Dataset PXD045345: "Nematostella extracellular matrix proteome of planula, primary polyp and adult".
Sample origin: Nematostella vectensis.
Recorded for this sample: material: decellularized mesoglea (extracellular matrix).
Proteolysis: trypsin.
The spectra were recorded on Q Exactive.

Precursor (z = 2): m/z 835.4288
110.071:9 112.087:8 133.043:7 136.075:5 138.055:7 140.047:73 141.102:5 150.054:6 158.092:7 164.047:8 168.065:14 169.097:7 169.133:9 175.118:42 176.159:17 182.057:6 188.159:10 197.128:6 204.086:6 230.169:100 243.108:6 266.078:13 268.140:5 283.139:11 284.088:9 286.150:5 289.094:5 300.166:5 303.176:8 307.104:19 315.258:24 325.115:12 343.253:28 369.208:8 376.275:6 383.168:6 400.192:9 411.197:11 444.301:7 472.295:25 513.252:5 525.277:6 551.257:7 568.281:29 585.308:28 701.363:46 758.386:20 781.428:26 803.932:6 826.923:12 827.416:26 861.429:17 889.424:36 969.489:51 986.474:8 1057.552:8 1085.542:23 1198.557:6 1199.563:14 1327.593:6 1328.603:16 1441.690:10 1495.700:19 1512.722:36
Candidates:
* [TMT6plex]-LENDGMPVPANQR [0.99]
Chemical formula: C67[13C]4H117N20[15N]O23S
Calculated monoisotopic mass: 1668.8456 Da
Cleavages seen: 9 of 12
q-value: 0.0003
Measured neutral mass: 1668.843 Da
Stretches of unproven order: N3-D4, P9-N11
Marked peaks:
175.118  y1
303.176  y2
585.308  y5
781.428  y7
969.489  y9
1198.557  y11
1327.593  y12
343.253  b1
472.295  b2
701.363  b4
758.386  b5
889.424  b6
986.474  b7
1085.542  b8
158.092  y1-17
286.150  y2-17
400.192  y3-17
568.281  y5-17
315.258  a1
444.301  a2
861.429  a6
1057.552  a8
141.102  internal PA-28
169.097  internal PA
169.133  internal PV-28
197.128  internal PV
243.108  internal NQ
283.139  internal PAN
411.197  internal PANQ
112.087  immonium R-17
230.169  intact tag